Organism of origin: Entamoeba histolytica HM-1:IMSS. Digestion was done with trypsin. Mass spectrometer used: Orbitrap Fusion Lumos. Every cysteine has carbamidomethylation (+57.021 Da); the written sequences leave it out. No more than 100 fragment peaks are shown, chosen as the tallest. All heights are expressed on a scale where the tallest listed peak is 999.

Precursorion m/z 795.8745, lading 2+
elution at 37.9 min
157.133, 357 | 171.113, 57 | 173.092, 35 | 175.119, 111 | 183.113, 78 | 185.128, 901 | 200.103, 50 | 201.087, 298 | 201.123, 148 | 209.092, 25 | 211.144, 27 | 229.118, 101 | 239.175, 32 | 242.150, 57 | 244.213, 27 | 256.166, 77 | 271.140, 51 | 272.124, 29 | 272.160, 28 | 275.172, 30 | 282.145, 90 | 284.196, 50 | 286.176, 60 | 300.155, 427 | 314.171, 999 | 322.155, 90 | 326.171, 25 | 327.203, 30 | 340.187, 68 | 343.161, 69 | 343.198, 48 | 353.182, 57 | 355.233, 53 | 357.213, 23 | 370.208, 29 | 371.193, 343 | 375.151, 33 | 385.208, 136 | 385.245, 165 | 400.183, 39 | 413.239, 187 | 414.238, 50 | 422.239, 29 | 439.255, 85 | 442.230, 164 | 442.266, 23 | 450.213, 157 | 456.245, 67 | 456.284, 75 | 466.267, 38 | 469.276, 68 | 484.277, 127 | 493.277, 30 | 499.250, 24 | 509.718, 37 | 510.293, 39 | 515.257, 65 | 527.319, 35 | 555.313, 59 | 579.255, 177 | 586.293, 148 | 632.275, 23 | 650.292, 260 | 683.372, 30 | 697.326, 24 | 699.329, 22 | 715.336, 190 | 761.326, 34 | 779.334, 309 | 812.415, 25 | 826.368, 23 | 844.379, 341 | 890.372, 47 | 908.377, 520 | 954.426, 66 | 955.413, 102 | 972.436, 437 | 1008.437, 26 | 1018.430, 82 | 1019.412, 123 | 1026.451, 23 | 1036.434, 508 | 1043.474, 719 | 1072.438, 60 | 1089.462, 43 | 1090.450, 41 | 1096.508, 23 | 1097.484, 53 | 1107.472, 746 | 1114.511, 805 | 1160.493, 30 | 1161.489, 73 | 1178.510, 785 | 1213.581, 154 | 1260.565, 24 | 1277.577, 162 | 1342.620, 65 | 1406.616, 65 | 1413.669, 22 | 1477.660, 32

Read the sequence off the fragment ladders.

Precursor neutral mass is 1589.734 Da (m/z 795.8745, charge state 2+).

Take water plus a proton (19.018) as the start and read the y series from the C-terminus:
y1 175.119: +156.101 = R
y2 322.155: +147.036 = M(+15.99)
y3 450.213: +128.058 = Q
y4 579.255: +129.042 = E
y5 650.292: +71.037 = A
y6 779.334: +129.042 = E
y7 908.377: +129.043 = E
y8 1036.434: +128.057 = Q
y9 1107.472: +71.038 = A
y10 1178.510: +71.038 = A
y11 1277.577: +99.067 = V
y12 1406.616: +129.039 = E
y13 1477.660: +71.044 = A
Interval from the last y ion to the full peptide (MH+): 113.08 = L/I

b-ion ladder, read starting at the N-terminus, from a single proton (1.007):
b2 185.128: +184.121 = a gap that may be A + L/I (this step gives no order)
b3 314.171: +129.043 = E
b4 413.239: +99.068 = V
b5 484.277: +71.038 = A
b6 555.313: +71.036 = A
b7 683.372: +128.059 = Q
b8 812.415: +129.043 = E

The peptide comes out as IAEVAAQEEAEQM[+15.9949]R, calculated mass 1589.736 Da. Telling L from I takes more than these masses.

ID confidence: 0.99
Fragment assignments: b3 at 314.171, b2 at 185.128, y10-CH4SO at 1114.511, y10 at 1178.510, y9 at 1107.472, y9-CH4SO at 1043.474, y7 at 908.377, y8 at 1036.434, y8-CH4SO at 972.436, internal AEV at 300.155, a2 at 157.133, internal AEVA at 371.193, y7-CH4SO at 844.379, y6 at 779.334, internal AE at 201.087, y5 at 650.292, y6-CH4SO at 715.336, b4 at 413.239, y4 at 579.255, a4 at 385.245, y11 at 1277.577, y3 at 450.213, y11-CH4SO at 1213.581, y5-CH4SO at 586.293, internal EV-CO at 201.123, b5 at 484.277, y8-NH3 at 1019.412, y1 at 175.119, internal EV at 229.118, internal AEV-H2O at 282.145, y2 at 322.155, y8-H2O at 1018.430, a5 at 456.284, y10-NH3 at 1161.489, y4-CH4SO at 515.257, y12-CH4SO at 1342.620, y12 at 1406.616, a3 at 286.176, b6 at 555.313, internal VA at 171.113, internal VAA at 242.150, internal AAQ at 271.140, internal AQ at 200.103, y7-H2O at 890.372, y9-H2O at 1089.462, y9-NH3 at 1090.450, internal AAQE at 400.183, b5-H2O at 466.267, y8-H2O++ at 509.718, a6 at 527.319, internal AE-CO at 173.092, y6-H2O at 761.326, y13 at 1477.660, b7 at 683.372, y10-H2O at 1160.493, internal VAAQ at 370.208, b8 at 812.415, y13-CH4SO at 1413.669